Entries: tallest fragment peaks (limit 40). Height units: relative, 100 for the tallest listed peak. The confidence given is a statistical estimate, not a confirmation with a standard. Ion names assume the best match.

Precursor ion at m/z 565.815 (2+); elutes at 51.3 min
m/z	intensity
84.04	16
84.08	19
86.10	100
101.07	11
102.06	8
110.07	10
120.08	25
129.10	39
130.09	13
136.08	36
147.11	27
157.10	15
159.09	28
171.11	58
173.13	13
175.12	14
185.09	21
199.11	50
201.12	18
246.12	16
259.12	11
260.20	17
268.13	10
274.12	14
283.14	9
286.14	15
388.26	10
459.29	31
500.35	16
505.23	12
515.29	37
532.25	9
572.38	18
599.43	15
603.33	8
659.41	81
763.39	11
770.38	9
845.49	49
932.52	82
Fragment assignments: 84.04 -> imm. Q-NH3; 84.08 -> imm. K-NH3; 86.10 -> imm. L/I; 101.07 -> imm. Q; 129.10 -> y1-H2O; 130.09 -> y1-NH3; 147.11 -> y1; 157.10 -> internal PS-CO; 159.09 -> imm. W; 171.11 -> a2; 173.13 -> internal SI-CO; 185.09 -> internal PS; 199.11 -> b2; 201.12 -> internal SI; 246.12 -> internal SW-CO; 260.20 -> y2; 268.13 -> b3-H2O; 274.12 -> internal SW; 286.14 -> b3; 388.26 -> y3; 459.29 -> y4; 515.29 -> y9^2; 572.38 -> y5; 659.41 -> y6; 845.49 -> y7; 932.52 -> y8
Plausible peptides:
1. TPSWSIAQLK, probability 99%
Modifications: none
Elemental formula: C52H83N13O15
Share of listed intensity explained: 81%
Bonds covered: 9 of 9
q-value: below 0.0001
Species: Sordaria macrospora

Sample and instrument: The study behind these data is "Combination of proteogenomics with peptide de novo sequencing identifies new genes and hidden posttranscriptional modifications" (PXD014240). Derived from Sordaria macrospora. The sample: strain: R19027 (wild type); genotype: wild type; genome: PRJNA391581; material: mycelium; time: 7 days; medium: BMM liquid medium; method: trypsin digestion, pH 8. Cleaved with trypsin.